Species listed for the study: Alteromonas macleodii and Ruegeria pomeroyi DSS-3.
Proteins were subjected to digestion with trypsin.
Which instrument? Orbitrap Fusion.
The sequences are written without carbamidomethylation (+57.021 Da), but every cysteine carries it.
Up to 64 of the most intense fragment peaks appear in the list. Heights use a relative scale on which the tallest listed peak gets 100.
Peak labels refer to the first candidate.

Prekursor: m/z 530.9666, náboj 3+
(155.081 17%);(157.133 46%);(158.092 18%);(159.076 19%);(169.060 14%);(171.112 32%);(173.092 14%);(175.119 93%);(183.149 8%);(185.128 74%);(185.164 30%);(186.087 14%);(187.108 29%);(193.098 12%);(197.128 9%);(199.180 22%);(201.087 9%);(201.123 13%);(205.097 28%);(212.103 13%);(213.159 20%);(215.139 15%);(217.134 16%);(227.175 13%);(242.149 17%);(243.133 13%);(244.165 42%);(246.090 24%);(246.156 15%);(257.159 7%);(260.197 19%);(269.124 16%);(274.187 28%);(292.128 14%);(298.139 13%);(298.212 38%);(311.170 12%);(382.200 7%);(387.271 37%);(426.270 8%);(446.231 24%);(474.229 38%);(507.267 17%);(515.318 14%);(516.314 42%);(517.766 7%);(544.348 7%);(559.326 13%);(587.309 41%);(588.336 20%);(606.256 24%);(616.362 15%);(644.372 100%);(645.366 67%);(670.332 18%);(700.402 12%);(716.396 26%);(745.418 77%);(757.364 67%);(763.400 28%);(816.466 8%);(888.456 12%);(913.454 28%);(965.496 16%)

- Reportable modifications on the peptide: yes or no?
  No.

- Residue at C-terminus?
  It is arginine (R).

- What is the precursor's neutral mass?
  1589.878 Da, calculated as (m/z − 1.00728) × 3.

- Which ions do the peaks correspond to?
  * 175.12 = y1 +R
* 274.19 = y2 +V
* 387.27 = y3 +L
* 516.31 = y4 +E
* 644.37 = y6 +GA
* 745.42 = y7 +T
* 965.50 = y9 +GY
* 185.13 = b2 +IA
* 298.21 = b3 +I
* 158.09 = y1-NH3
* 257.16 = y2-NH3
* 446.23 = y8-NH3++
* 517.77 = y10-H2O++
* 157.13 = a2
* 242.15 = int(LGA)

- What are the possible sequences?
  IAILGASGYTGAELVR
Assignment confidence: 0.99
Lower-ranked matches: none

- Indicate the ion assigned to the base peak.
  m/z 644.372 is assigned as y6, that is, the last 6 residues (GAELVR), charge 1+.

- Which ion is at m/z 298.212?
  Assignment for m/z 298.212: b3, i.e. the first 3 residues (IAI), charge 1+.

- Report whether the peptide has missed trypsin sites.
  Zero.

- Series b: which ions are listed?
  b2 and b3.